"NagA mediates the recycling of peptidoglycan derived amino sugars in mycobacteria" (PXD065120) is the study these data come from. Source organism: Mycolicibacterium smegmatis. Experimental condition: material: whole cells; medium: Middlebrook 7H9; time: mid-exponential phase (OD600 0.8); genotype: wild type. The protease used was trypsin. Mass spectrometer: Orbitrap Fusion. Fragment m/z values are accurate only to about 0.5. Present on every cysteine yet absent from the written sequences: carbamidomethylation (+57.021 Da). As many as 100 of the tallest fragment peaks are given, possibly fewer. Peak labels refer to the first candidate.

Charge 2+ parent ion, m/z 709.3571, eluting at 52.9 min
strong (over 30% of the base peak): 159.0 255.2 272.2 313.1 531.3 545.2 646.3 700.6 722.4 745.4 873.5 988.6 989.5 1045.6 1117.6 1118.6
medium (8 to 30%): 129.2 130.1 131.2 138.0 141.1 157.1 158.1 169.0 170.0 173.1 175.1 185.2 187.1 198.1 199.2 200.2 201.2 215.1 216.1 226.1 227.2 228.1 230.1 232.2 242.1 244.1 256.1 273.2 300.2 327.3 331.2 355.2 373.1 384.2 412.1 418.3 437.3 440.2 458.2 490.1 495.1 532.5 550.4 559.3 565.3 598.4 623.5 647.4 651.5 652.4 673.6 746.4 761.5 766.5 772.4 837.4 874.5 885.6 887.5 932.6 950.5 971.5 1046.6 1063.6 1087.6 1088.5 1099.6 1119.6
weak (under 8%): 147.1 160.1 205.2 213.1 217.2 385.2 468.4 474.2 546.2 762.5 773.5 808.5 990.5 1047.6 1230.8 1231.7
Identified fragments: [(157.1, "y1-H2O"), (158.1, "y1-NH3"), (159.0, "immonium W"), (173.1, "b2"), (175.1, "y1"), (213.1, "b3-NH3"), (215.1, "y2-NH3"), (230.1, "b3"), (232.2, "y2"), (313.1, "b4-H2O"), (331.2, "b4"), (412.1, "b5-H2O"), (418.3, "y3"), (437.3, "y7++"), (531.3, "y4"), (532.5, "y4 M+1"), (545.2, "b6"), (546.2, "b6 M+1"), (623.5, "y11++"), (646.3, "y5"), (647.4, "y5 M+1"), (700.6, "precursor-H2O++"), (745.4, "y6"), (746.4, "y6 M+1"), (772.4, "b8"), (773.5, "b8 M+1"), (873.5, "y7"), (874.5, "y7 M+1"), (887.5, "b9"), (971.5, "y8-NH3"), (988.6, "y8"), (989.5, "y8 M+1"), (1087.6, "y9"), (1088.5, "y9 M+1")]
First choice: DGGTVDKVDIWGR
Posterior probability: 99%
Other contenders: none
Elemental formula: C61H96N18O21; Calculated monoisotopic mass: 1416.6997 Da; Explained intensity: 46%; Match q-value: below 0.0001; Taxon: Mycolicibacterium smegmatis; Neutral mass: 1416.700 Da; Stretches of unproven order: D1-G2